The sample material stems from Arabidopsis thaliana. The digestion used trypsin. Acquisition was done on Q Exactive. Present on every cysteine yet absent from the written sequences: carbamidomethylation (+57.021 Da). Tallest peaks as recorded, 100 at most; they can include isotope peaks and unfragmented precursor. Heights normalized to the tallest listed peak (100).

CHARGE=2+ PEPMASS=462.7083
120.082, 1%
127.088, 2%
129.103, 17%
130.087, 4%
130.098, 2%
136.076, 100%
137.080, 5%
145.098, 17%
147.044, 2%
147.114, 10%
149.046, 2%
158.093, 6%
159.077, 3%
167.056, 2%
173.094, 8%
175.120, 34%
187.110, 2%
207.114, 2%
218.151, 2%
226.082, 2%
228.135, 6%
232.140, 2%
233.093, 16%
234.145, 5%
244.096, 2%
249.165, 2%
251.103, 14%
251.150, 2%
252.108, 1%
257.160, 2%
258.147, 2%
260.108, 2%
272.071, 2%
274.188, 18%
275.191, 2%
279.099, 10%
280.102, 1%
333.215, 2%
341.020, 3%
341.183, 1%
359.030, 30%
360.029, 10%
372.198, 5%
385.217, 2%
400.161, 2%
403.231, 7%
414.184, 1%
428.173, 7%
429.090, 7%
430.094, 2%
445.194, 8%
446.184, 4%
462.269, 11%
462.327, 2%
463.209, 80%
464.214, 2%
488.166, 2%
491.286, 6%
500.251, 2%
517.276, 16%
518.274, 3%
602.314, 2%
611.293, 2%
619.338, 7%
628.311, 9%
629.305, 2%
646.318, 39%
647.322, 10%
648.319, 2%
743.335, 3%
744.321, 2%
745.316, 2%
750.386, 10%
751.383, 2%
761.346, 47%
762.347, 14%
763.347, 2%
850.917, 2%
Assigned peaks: 175.120 [y1], 274.188 [y2], 403.231 [y3], 517.276 [y4], 646.318 [y5], 761.346 [y6], 279.099 [b2], 158.093 [y1-17], 257.160 [y2-17], 385.217 [y3-18], 500.251 [y4-17], 628.311 [y5-18], 743.335 [y6-18], 744.321 [y6-17], 251.103 [a2], 226.082 [int. EN-18], 244.096 [int. EN], 488.166 [int. DENE], 136.076 [immonium Y], 137.080 [immonium Y 13C], 252.108 [a2 13C], 275.191 [y2 13C], 280.102 [b2 13C], 647.322 [y5 13C], 762.347 [y6 13C], 763.347 [y6 13C2]
Proposed sequence: YDENEVR
Conf.: near certain, 99%
Molecular formula: C38H57N11O16; Calculated monoisotopic mass: 923.3985 Da; Explained intensity: 52%; Backbone bonds with an ion: 6 of 6; Measured neutral mass: 923.402 Da; Order not shown by the fragments: none